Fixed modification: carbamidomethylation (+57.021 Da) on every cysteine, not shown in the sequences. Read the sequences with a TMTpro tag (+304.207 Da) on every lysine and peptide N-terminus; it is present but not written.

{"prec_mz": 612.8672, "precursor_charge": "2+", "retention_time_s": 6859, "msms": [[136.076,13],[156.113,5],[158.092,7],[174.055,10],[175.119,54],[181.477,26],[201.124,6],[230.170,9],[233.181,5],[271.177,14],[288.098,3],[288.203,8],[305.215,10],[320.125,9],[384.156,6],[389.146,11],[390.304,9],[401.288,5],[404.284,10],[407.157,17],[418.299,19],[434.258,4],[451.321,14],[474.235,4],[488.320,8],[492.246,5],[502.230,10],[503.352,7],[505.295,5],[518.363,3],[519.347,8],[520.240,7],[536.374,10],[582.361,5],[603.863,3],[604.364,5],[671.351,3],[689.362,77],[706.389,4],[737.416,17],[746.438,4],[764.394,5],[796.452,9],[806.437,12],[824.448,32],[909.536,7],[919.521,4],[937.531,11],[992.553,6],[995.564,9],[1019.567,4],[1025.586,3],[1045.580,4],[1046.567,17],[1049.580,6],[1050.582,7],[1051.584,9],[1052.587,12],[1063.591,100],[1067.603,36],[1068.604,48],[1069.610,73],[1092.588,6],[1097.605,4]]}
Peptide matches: {"ITW[Dioxidation]SIIR": "very likely, 90%"}
Modified residues: dioxidation on W3 | Formula: C50[13C]7H94N12[15N]2O15 | Bond coverage: 6 of 6 | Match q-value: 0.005 | Neutral mass: 1223.720 Da
Peaks accounted for:
- 689.362: y5-NH3
- 175.119: y1
- 824.448: b4
- 418.299: b1
- 737.416: b3
- 407.157: int(TW[Dioxidation]S)
- 271.177: y2-NH3
- 806.437: b4-H2O
- 937.531: b5
- 389.146: int(TW[Dioxidation]S-H2O)
- 305.215: tag ion
- 390.304: a1
- 796.452: a4
- 488.320: y4
- 519.347: b2
- 288.203: y2
- 909.536: a5
- 158.092: y1-NH3
- 520.240: int(TW[Dioxidation]SI)
- 401.288: y3
- 706.389: y5
- 919.521: b5-H2O
- 603.863: precursor-H2O++

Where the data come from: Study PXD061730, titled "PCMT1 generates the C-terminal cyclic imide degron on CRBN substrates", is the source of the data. Species listed for the study: Homo sapiens and Mus musculus. Experimental condition: run type: fraction series; material: hippocampus; tmt channels: wild type and Crbn knockout mice (4 each); fraction: 14. Cleavage enzyme: trypsin. Acquisition details: instrument Orbitrap Eclipse, fragmentation HCD.